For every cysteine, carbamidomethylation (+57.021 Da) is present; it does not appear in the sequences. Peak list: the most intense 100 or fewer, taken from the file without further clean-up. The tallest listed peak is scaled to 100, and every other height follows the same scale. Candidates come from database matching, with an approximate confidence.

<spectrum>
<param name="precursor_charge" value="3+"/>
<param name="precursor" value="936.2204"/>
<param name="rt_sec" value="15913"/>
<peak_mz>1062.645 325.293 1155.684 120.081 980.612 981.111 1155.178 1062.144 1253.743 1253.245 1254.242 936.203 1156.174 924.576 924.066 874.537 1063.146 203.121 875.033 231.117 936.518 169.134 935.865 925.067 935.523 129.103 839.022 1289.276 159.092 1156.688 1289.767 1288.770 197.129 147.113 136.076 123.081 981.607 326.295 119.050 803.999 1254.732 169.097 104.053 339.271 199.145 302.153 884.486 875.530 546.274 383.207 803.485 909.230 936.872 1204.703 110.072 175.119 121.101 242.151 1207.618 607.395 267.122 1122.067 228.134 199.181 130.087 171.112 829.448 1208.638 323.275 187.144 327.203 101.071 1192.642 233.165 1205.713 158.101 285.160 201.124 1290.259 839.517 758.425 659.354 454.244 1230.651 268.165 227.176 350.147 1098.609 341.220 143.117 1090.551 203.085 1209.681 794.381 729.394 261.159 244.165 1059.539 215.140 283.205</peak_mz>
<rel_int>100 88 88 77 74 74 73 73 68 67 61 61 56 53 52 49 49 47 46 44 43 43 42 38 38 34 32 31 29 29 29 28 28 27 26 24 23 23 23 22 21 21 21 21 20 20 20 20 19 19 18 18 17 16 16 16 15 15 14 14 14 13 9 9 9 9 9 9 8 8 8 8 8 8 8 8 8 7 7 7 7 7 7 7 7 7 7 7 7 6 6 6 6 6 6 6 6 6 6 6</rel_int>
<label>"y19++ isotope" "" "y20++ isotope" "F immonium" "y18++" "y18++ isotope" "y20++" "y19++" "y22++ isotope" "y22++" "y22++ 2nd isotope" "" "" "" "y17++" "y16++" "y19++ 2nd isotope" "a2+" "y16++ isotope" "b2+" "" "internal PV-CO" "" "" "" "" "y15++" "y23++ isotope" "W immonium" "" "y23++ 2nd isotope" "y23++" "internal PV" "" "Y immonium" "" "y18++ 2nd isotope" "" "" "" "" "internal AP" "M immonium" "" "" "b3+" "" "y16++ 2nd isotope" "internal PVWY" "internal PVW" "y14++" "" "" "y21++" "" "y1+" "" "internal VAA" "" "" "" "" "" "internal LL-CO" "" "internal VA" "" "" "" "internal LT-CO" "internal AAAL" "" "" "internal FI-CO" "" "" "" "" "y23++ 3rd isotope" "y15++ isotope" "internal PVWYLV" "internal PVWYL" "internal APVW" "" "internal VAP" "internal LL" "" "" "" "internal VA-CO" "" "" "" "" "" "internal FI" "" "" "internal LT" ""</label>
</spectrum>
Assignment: MVAPVWYLVAAALLVGFILFLTRSR
Probability: 90%
Modified residues: none
Chemical formula: C137H216N32O29S
Monoisotopic mass: 2805.6132 Da
Precursor mass error: +9.3 ppm
Matched intensity: 62%
Backbone bonds with an ion: 11 of 24
Source protein: DDRGK domain-containing protein 1 (DDRGK1, Q96HY6)
Neutral mass: 2805.639 Da

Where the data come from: The sample was sourced from Homo sapiens. The sample: material: cell line; strain: SNU119. Protease used: trypsin. For these spectra the fragmentation method was HCD.